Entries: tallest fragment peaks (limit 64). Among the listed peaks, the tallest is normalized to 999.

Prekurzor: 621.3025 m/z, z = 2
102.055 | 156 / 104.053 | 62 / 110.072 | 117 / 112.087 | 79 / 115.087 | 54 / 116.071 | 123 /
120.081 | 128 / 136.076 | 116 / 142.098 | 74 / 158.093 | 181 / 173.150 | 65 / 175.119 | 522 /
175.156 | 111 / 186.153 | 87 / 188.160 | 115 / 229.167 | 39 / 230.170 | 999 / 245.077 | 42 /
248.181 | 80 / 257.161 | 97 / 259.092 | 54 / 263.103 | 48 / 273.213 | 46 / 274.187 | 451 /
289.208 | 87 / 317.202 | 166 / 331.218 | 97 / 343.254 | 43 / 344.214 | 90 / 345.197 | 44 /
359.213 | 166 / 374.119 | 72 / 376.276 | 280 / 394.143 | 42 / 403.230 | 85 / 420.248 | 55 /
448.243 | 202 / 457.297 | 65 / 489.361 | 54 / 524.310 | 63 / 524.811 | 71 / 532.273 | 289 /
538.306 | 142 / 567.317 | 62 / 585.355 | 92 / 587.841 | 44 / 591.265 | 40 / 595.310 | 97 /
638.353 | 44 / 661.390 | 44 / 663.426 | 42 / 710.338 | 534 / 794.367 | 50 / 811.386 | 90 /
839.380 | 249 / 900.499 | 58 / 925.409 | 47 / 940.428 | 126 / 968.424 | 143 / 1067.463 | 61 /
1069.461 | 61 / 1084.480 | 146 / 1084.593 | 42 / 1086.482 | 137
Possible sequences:
1. [TMT6plex]-SMFDEEVR (0.99)
Elemental formula: C50[13C]4H85N12[15N]O18S
Theoretical neutral mass: 1240.5961 Da
Precursor error: -4.5 ppm
Intensity explained: 64%
Bond coverage: 7 of 7
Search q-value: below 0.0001
Protein: Lamin-B2 (lmnb2, B3DFN3)
Protein positions: 204-211
Taxon: Danio rerio
Precursor neutral mass: 1240.590 Da
Order not fixed by the main ion series: none
Ion assignments: 102.055 [imm(E)], 104.053 [imm(M)], 112.087 [imm(R-NH3)], 120.081 [imm(F)], 158.093 [y1-NH3], 175.119 [y1], 230.170 [whole tag], 245.077 [internal-DE], 257.161 [y2-NH3], 259.092 [internal-EE], 263.103 [internal-FD], 274.187 [y2], 289.208 [a1], 317.202 [b1], 374.119 [internal-DEE], 394.143 [internal-MFD], 403.230 [y3], 420.248 [a2], 448.243 [b2], 532.273 [y4], 567.317 [a3], 595.310 [b3], 710.338 [b4], 794.367 [y6], 811.386 [a5], 839.380 [b5], 925.409 [y7], 940.428 [a6], 968.424 [b6]

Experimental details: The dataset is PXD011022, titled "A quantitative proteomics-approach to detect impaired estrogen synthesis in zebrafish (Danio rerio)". The sample material stems from Danio rerio. Experimental condition: material: testis; time: 21 days exposure. Protein cleavage by trypsin. The instrument was Q Exactive.